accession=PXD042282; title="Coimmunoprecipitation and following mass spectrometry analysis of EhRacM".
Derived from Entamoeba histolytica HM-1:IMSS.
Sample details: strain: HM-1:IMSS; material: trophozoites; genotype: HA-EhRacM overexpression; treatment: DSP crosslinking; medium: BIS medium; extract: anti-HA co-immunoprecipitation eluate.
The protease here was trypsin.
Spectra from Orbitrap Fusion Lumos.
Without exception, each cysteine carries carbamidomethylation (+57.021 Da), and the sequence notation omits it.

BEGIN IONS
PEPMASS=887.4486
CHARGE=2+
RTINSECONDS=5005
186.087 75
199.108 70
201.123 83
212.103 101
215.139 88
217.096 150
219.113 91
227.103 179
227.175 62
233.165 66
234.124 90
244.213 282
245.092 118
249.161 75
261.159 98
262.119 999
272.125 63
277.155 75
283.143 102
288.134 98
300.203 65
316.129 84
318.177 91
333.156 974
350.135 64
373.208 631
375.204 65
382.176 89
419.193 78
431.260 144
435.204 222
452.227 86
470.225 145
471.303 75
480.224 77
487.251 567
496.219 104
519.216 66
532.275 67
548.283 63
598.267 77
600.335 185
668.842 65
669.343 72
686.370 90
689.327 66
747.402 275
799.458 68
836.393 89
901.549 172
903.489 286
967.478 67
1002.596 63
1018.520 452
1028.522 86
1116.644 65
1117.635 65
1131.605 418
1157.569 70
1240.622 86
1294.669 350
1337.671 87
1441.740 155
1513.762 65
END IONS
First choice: FNAFYLN[Deamidated]GVFINPEK
ID confidence: 0.99
PTMs: deamidation on N7
Chemical formula: C86H120N18O23
Error: +3.0 ppm
Share of listed intensity explained: 70%
Bonds covered: 10 of 14
Protein: UDP-glucose:glycoprotein glucosyltransferase, putative (EHI_015280, C4M0W6)
Residues: 514-528
Species: Entamoeba histolytica
Observed mass: 1772.883 Da
Matched peaks: 373.208 y3, 487.251 y4, 600.335 y5, 747.402 y6, 903.489 y8, 1018.520 y9, 1131.605 y10, 1294.669 y11, 1441.740 y12, 262.119 b2, 333.156 b3, 480.224 b4, 470.225 y4-NH3, 245.092 b2-NH3, 316.129 b3-NH3, 234.124 a2, 452.227 a4, 186.087 int NA, 199.108 int PE-CO, 212.103 int NP, 219.113 int AF, 227.103 int PE, 233.165 int FI-CO, 249.161 int YL-CO, 261.159 int FI, 272.125 int N[Deamidated]GV, 277.155 int YL, 375.204 int FIN, 382.176 int AFY, 419.193 int N[Deamidated]GVF, 496.219 int NAFY